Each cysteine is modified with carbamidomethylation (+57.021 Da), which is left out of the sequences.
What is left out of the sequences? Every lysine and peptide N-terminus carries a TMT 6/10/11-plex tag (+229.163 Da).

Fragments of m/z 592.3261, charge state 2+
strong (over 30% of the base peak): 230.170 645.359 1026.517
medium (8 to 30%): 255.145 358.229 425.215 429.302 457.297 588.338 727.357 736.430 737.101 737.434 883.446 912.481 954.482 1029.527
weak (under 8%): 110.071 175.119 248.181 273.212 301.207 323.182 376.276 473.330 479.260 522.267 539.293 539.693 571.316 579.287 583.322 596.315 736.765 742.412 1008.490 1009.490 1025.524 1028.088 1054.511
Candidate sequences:
1. AGVMGPP[Oxidation]GPR (very high, 99%)
PTMs: oxidation on P7
Elemental formula: C48[13C]4H87N14[15N]O14S
Calculated monoisotopic mass: 1182.6382 Da
Error: -0.5 ppm
Explained intensity: 50%
Taxon: Felis catus
Neutral mass: 1182.638 Da
Order not shown by the fragments: P7-G8
Matched peaks: y1 = 175.12 | y5 = 539.29 | y6 = 596.32 | y7 = 727.36 | y9 = 883.45 | b1 = 301.21 | b2 = 358.23 | b3 = 457.30 | b4 = 588.34 | b5 = 645.36 | b6 = 742.41 | b8 = 912.48 | y2-NH3 = 255.15 | y4-NH3 = 425.22 | y5-NH3 = 522.27 | y6-NH3 = 579.29 | a1 = 273.21 | a3 = 429.30 | precursor-H2O^2 = 583.32 | whole tag = 230.17

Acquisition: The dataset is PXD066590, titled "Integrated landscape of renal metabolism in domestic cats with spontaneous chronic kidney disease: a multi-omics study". The sample was taken from Felis catus. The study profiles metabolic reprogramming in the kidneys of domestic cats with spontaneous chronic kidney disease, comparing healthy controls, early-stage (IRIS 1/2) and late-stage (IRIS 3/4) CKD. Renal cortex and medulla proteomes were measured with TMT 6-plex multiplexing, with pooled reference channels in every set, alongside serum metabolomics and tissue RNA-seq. Recorded for this sample: material: kidney medulla. Protease: trypsin. The measurements were made on Orbitrap Fusion Lumos.